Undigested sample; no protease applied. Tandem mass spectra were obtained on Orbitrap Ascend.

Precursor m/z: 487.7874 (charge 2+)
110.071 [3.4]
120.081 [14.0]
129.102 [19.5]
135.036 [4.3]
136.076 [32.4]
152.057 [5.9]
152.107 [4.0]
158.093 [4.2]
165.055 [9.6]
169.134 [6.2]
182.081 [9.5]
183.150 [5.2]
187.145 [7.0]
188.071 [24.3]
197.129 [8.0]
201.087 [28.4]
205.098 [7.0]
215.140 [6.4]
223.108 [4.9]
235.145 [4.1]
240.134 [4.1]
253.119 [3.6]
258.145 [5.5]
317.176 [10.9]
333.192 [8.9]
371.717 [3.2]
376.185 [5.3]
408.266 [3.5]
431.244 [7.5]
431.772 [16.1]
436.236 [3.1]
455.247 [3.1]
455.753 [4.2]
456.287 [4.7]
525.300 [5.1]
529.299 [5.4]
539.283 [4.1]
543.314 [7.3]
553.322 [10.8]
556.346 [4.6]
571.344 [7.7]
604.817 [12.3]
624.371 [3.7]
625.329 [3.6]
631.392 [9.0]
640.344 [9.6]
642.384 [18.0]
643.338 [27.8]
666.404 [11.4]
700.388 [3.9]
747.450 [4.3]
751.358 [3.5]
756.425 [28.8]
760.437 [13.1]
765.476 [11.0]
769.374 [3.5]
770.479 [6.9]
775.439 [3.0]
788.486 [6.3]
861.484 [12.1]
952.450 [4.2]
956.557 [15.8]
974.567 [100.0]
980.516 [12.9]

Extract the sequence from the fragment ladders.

A precursor at m/z 487.7874 with charge 2+ means a neutral mass of 973.560 Da.

y ladder, read from the C-terminal end, beginning with water plus a proton (19.018):
y1 205.098: +186.080 = W
y2 333.192: +128.094 = K
y(n) 631.392: +298.200 = an unresolved gap
y(n) 760.437: +129.045 = E
y(n) 861.484: +101.047 = T
From the last y ion to the intact peptide (MH+): 113.08 = L/I

b-ion series, N-terminus onward, starting at 1.007 (a proton):
b2 215.140: +214.133 = a gap, perhaps L/I + T
b(n) 543.314: +328.174 = an unresolved gap
b(n) 642.384: +99.070 = V
b(n) 770.479: +128.095 = K
Subtract the last b ion from the whole peptide (MH+, less water): 186.08 = W

Between the cleavages of b 543.314 and y 631.392, by the precursor mass: 199.13 = a gap, perhaps A + K

That gives LTE<gap 199.13>VKW; these steps do not settle the rest. Leu and Ile weigh the same, so both are written L.

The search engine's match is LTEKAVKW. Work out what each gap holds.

KA weighs 199.132, for the gap of 199.13.
The peptide's calculated mass is 973.560 Da.

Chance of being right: 0.99
Fragment annotation: {"a(2)": 187.145, "b(2)-H2O": 197.129, "y(1)": 205.098, "b(2)": 215.140, "y(2)": 333.192, "y(6)-H2O++": 371.717, "y(7)++": 431.244, "b(4)-NH3": 455.247, "b(5)-H2O": 525.300, "b(5)": 543.314, "b(6)-H2O": 624.371, "y(5)": 631.392, "b(6)": 642.384, "y(6)": 760.437, "b(7)": 770.479, "y(7)": 861.484, "precursor": 974.567}